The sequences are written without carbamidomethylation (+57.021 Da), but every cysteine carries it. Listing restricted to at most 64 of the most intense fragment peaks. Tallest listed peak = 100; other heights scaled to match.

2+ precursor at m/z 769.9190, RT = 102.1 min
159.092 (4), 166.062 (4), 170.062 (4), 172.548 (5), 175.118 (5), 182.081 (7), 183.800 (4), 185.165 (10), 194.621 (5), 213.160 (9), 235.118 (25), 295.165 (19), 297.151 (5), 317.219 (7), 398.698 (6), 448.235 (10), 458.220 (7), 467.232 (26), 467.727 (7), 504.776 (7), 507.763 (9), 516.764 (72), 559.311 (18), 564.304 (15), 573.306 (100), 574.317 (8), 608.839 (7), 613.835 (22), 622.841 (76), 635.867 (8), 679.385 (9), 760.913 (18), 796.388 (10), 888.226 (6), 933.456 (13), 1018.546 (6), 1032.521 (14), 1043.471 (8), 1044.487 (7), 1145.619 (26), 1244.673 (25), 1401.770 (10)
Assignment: HPEQRAVDVIVLY [0.99]
Calculated monoisotopic mass: 1537.8253 Da
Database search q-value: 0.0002
Species: Aquifex aeolicus
Measured neutral mass: 1537.823 Da
Order not shown by the fragments: E3-D8
What each peak is: b(10)^2 (573.306), b(11)^2 (622.841), b(9)^2 (516.764), b(8)^2 (467.232), b(2) (235.118), b(11) (1244.673), b(11)-H2O^2 (613.835), y(2) (295.165), prec-H2O^2 (760.913), b(10)-H2O^2 (564.304), b(9) (1032.521), b(8) (933.456), y(12) (1401.770), int. VI-CO (185.165), int. VI (213.160), b(9)-H2O^2 (507.763), b(12)^2 (679.385), y(1) (182.081)

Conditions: Sample from Aquifex aeolicus. The sample: strain: VF5; material: cells; medium: SME mineral medium with thiosulfate under H2/CO2; time: late exponential phase; extract: total protein extract (5% SDS), S-Trap digestion. Proteins were proteolysed with trypsin. For these measurements the instrument was Q Exactive and fragmentation was done by HCD.